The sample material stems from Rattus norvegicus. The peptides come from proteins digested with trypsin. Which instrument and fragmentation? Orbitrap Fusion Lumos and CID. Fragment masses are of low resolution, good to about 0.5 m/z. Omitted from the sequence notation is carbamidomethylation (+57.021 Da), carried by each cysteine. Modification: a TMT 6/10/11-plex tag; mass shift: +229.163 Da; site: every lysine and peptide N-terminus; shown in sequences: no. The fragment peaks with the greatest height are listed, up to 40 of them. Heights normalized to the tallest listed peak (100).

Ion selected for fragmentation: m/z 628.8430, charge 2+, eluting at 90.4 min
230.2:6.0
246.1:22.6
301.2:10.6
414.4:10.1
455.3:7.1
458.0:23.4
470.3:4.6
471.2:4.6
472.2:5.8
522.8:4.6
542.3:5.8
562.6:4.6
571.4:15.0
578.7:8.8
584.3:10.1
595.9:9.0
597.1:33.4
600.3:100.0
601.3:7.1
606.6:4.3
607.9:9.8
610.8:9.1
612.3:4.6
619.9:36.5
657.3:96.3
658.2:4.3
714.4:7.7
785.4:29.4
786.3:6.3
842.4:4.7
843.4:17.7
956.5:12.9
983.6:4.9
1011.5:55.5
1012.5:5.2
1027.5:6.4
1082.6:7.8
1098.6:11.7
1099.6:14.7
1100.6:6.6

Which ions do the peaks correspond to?
m/z 600.3: y6+
m/z 657.3: b5+
m/z 1011.5: b9+
m/z 619.9: precursor-H2O++
m/z 785.4: b7+
m/z 246.1: y2+
m/z 843.4: y9+
m/z 956.5: y10+
m/z 301.2: b1+
m/z 414.4: b2+
m/z 1082.6: b10+
m/z 714.4: b6+
m/z 601.3: y6+ isotope
m/z 455.3: y4-NH3+
m/z 472.2: y4+
m/z 542.3: b4+
m/z 1012.5: b9+ isotope
m/z 983.6: a9+
m/z 471.2: b3+
m/z 658.2: b5+ isotope

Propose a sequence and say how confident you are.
{"ALGADGAPEAR": "very strong"}

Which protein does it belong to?
alpha-1,2-Mannosidase (Man1a1, A0A0G2JW29), residues 577 to 587.

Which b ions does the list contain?
b1, b2, b3, b4, b5, b6, b7, b9 and b10.

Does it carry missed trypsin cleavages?
Count: 0.

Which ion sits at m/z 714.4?
The ion at m/z 714.4 is b6+, corresponding to the first 6 residues (ALGADG), charge 1+.